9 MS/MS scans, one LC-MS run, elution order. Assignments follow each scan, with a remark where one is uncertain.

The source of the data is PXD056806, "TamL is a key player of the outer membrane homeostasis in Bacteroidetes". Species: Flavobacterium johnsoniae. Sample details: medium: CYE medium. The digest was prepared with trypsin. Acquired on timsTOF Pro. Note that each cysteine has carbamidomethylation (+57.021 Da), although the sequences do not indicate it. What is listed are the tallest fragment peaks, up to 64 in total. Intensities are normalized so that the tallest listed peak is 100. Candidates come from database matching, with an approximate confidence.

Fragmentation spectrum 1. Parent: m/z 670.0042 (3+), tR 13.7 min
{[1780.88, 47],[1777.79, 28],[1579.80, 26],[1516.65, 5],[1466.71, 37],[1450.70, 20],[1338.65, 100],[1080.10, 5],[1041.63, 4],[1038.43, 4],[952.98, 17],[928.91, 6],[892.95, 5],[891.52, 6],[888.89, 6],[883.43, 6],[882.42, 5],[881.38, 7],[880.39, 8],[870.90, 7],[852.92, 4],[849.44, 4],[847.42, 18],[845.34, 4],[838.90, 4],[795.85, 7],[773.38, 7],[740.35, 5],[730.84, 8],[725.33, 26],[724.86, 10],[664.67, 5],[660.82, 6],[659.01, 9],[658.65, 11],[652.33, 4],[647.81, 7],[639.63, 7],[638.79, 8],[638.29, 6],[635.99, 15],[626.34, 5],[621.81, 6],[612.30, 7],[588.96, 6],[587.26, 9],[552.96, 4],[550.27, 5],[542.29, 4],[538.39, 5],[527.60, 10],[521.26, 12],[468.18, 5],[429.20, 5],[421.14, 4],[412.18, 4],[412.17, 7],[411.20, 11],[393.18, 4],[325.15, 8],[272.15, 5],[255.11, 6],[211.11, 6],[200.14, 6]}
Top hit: NLSNLQPAEGSTHNQNKR
Confidence: 0.90
Residues the ladder does not order: N1-L2, P7-E9, G10-R18
What each peak is: y(9)^2 at 521.26, y(12) at 1338.65, y(13) at 1466.71, y(14) at 1579.80, y(15)^2 at 847.42, y(16) at 1780.88, b(4) at 429.20, b(5) at 542.29, y(11)-H2O^2 at 612.30, y(12)-H2O^2 at 660.82, y(13)-H2O^2 at 724.86, y(13)-NH3^2 at 725.33, y(15)-NH3^2 at 838.90, y(16)-NH3^2 at 882.42, b(2)-NH3 at 211.11, b(4)-H2O at 411.20, b(4)-NH3 at 412.18, b(6)-H2O at 652.33, a(2) at 200.14

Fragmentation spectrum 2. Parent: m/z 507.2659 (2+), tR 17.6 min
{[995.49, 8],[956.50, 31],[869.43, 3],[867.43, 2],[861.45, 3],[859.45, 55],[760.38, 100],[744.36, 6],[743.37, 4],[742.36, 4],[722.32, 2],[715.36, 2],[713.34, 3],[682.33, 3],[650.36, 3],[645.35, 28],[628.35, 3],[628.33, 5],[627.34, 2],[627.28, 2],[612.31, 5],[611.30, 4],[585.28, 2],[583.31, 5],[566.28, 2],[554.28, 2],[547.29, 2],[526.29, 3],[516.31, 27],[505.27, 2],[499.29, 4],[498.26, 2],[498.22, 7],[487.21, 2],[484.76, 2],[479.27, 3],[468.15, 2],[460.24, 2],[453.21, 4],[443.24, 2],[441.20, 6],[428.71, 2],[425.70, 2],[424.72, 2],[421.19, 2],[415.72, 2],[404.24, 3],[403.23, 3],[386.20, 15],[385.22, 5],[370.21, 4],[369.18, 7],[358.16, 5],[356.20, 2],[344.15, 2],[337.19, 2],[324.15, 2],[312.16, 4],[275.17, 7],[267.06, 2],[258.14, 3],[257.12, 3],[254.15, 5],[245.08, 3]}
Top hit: GPVDEIQQK
Confidence: 0.99
Residues the ladder does not order: none
What each peak is: y(2) at 275.17, y(3) at 403.23, y(4) at 516.31, y(5) at 645.35, y(6) at 760.38, y(7) at 859.45, y(8) at 956.50, b(3) at 254.15, b(4) at 369.18, b(5) at 498.22, b(6) at 611.30, b(8) at 867.43, y(2)-NH3 at 258.14, y(3)-H2O at 385.22, y(3)-NH3 at 386.20, y(4)-NH3 at 499.29, y(5)-H2O at 627.34, y(5)-NH3 at 628.33, y(6)-H2O at 742.36, y(6)-NH3 at 743.37, parent-H2O^2 at 498.26, internal-DE at 245.08, internal-VDE at 344.15, internal-DEI at 358.16, internal-IQQ at 370.21, internal-PVDEI at 554.28

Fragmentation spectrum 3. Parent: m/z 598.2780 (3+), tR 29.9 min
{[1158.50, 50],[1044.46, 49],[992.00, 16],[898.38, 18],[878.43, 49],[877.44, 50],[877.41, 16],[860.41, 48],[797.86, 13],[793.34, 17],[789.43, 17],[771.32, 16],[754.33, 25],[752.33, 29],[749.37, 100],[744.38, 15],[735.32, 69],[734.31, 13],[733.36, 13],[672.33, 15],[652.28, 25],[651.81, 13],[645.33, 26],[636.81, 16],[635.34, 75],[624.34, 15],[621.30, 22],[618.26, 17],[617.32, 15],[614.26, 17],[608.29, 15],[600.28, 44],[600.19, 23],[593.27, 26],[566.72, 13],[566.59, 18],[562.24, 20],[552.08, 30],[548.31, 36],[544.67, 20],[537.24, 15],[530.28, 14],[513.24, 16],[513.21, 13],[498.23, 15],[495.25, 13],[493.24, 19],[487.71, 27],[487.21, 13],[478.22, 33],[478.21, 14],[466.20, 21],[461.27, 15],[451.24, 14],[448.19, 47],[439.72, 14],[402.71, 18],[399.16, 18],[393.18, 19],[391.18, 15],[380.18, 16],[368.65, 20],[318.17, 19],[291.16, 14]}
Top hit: EQHAWTYGANSSIGSGK
Confidence: 0.99
Residues the ladder does not order: E1-A4, T6-Y7, I13-K17
What each peak is: y(5) at 461.27, y(6) at 548.31, y(7) at 635.34, y(7)^2 at 318.17, y(8) at 749.37, y(10) at 877.44, b(4) at 466.20, b(5) at 652.28, b(8)^2 at 487.21, b(9) at 1044.46, b(10) at 1158.50, y(7)-H2O at 617.32, y(10)-NH3 at 860.41, b(4)-H2O at 448.19, b(6)-H2O at 735.32, b(6)-NH3^2 at 368.65, b(7)-H2O at 898.38, b(8)-H2O^2 at 478.21, b(11)-H2O^2 at 614.26, internal-TYGA at 393.18

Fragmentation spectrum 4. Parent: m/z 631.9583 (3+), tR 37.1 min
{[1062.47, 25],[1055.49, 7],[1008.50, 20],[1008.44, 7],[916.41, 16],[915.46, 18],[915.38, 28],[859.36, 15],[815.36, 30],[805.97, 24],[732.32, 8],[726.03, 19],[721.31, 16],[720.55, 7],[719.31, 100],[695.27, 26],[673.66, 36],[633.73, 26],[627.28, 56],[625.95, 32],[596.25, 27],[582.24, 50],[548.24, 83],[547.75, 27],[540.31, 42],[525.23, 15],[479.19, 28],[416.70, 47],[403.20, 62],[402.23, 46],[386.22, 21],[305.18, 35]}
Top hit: CGGHLGHIFDDGPEPTGK
Confidence: 0.90
Residues the ladder does not order: C1-L5, F9-D10, D11-E14, P15-K18
What each peak is: y(4) at 402.23, y(10) at 1062.47, b(5) at 525.23, b(6) at 582.24, b(7) at 719.31, b(8)^2 at 416.70, b(10)^2 at 547.75, b(11)-H2O^2 at 596.25, parent-H2O^3 at 625.95

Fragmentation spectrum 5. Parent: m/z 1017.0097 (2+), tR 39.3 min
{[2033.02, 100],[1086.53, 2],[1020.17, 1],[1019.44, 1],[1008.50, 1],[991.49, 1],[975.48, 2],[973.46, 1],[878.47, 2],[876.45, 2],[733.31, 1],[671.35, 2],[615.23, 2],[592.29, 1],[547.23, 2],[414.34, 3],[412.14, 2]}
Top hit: SESKDANQILAGNITENTK
Confidence: 0.90
Residues the ladder does not order: S1-D5, A6-I9, G12-I14, T15-K19
What each peak is: y(5) at 592.29, y(8) at 876.45, b(5) at 547.23, b(9) at 973.46, b(10) at 1086.53, parent-NH3^2 at 1008.50

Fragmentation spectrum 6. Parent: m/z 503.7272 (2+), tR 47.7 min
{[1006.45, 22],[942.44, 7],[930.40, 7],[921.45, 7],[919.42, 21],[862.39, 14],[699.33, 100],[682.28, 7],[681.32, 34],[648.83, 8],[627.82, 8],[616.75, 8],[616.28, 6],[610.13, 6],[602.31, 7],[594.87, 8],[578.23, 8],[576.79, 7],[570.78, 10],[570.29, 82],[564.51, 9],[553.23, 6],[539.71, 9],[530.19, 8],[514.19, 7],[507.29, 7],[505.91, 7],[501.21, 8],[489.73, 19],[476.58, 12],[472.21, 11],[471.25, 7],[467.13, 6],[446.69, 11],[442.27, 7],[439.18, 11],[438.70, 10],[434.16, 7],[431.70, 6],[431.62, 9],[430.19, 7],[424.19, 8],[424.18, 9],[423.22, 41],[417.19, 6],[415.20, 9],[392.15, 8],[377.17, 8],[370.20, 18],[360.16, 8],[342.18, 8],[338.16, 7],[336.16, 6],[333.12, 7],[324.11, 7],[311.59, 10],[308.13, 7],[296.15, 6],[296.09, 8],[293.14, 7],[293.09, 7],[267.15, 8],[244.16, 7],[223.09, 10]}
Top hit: SGYEFFEK
Confidence: 0.99
Residues the ladder does not order: F6-K8
What each peak is: y(3) at 423.22, y(4) at 570.29, y(5) at 699.33, y(6) at 862.39, y(6)^2 at 431.70, y(7) at 919.42, b(3) at 308.13, y(5)-H2O at 681.32, parent at 1006.45, internal-EFFE at 553.23

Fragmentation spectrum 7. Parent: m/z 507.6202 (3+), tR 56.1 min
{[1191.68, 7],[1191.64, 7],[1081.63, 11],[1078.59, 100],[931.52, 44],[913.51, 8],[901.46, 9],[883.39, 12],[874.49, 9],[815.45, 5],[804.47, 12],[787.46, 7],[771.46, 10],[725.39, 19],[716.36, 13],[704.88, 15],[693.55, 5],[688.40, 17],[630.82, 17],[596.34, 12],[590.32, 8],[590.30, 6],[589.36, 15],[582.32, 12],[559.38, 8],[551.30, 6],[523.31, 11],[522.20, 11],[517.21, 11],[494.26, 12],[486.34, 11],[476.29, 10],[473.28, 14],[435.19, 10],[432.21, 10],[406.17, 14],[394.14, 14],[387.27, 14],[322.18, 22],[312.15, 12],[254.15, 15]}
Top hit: LSEIFGSVALKNDK
Confidence: 0.90
Residues the ladder does not order: L1-E3, A9-K14
What each peak is: y(6) at 688.40, y(7) at 787.46, y(8) at 874.49, y(9) at 931.52, y(10) at 1078.59, y(11) at 1191.68, y(11)^2 at 596.34, b(5) at 590.32, y(9)-H2O at 913.51, b(3)-H2O at 312.15, b(7)-H2O at 716.36, b(8)-H2O at 815.45

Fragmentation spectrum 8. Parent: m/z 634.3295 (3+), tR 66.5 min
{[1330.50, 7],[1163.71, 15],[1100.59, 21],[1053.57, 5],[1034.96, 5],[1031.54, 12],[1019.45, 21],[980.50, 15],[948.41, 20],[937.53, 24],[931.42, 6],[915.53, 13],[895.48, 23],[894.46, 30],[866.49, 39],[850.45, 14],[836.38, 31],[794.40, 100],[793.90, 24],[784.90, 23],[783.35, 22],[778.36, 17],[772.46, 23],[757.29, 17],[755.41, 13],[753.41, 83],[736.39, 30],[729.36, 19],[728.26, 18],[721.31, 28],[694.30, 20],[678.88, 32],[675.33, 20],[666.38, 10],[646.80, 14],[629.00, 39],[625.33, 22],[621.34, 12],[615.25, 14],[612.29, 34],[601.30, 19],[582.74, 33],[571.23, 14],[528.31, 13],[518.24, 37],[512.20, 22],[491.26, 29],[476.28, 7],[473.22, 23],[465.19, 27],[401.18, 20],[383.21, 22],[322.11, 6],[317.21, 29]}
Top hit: NSIDDAGKYAISSVYGLK
Confidence: 0.99
Residues the ladder does not order: N1-S2, A6-K8, S13-Y15, G16-K18
What each peak is: y(3) at 317.21, y(6) at 666.38, y(7) at 753.41, y(8) at 866.49, y(9) at 937.53, y(10) at 1100.59, y(13)^2 at 678.88, y(14)^2 at 736.39, y(15)^2 at 793.90, y(16)^2 at 850.45, b(8)^2 at 401.18, b(10)^2 at 518.24, y(15)-H2O^2 at 784.90, b(8)-H2O at 783.35

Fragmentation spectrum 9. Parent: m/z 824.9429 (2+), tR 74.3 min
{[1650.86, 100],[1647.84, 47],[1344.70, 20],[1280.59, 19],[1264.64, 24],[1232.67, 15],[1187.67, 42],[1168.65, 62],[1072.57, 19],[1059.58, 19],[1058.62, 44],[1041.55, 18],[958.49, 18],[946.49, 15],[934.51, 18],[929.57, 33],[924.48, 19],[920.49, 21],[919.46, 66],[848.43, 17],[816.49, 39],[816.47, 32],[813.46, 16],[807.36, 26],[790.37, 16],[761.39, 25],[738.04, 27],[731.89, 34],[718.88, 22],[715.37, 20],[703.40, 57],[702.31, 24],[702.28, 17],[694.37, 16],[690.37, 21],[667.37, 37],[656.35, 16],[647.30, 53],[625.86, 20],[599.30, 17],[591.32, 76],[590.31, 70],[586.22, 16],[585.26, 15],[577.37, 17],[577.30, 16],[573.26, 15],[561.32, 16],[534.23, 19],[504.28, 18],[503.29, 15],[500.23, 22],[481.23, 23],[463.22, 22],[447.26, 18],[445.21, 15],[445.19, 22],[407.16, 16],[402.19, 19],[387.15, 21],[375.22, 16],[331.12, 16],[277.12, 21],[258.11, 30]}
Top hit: SVFEQELLLSQDLK
Confidence: 0.50
Not ruled out: SVFEQELLISQDLK (prob. 0.50)
Mass alone cannot separate the I and L versions.
What each peak is (best match): y(3) at 375.22, y(4) at 503.29, y(5) at 590.31, y(6) at 703.40, y(7) at 816.49, y(8) at 929.57, y(9) at 1058.62, y(12)^2 at 731.89, b(4) at 463.22, b(8) at 946.49, b(9) at 1059.58, y(10)-H2O at 1168.65, b(4)-H2O at 445.21, b(5)-H2O at 573.26, b(6)-H2O at 702.31, b(9)-H2O at 1041.55, internal-EQE at 387.15, internal-EQEL at 500.23